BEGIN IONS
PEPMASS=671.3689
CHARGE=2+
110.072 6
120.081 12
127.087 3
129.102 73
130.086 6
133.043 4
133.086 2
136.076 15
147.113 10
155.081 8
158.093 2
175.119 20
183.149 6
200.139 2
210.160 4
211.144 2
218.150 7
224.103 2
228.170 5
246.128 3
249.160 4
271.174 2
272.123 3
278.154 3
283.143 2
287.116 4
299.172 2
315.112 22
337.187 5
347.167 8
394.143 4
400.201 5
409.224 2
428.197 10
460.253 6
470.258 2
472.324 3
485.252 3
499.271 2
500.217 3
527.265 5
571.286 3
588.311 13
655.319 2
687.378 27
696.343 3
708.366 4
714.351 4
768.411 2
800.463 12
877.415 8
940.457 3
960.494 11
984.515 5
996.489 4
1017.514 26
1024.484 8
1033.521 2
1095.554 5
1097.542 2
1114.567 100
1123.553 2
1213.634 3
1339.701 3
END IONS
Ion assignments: y1 = 175.12, y3 = 347.17, y4 = 460.25, y5 = 588.31, y6 = 687.38, y7 = 800.46, y8 = 960.49, y9 = 1017.51, y10 = 1114.57, y11 = 1213.63, b2 = 228.17, y1-NH3 = 158.09, y5-NH3 = 571.29, y10-NH3 = 1097.54, b2-H2O = 210.16, b2-NH3 = 211.14, int PG-CO = 127.09, int PG = 155.08, int QLG = 299.17, int PGC(+57.02) = 315.11, int PGC(+57.02)I = 428.20, int PGC(+57.02)IV = 527.27, int PGC(+57.02)IVQ = 655.32, imm C(cam) = 133.04
Possible sequences:
1. KVPGC(+57.02)IVQLGDR	confident
Chemical formula: C57H100N18O17S; Calculated monoisotopic mass: 1340.7235 Da; Mass error: -0.2 ppm; Bond coverage: 10 of 11; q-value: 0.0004; Residues the ladder does not order: G10-D11

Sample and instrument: Species listed for the study: Spodoptera frugiperda and Trichoplusia ni. Experimental condition: strain: Sf21; material: cells; extract: tryptic peptides, high pH reversed-phase prefractionated; method: MaxQuant Andromeda peak list, HCD FTMS. The protease used was trypsin. Where isotope peaks gave a fragment's charge, it was converted to its singly charged m/z.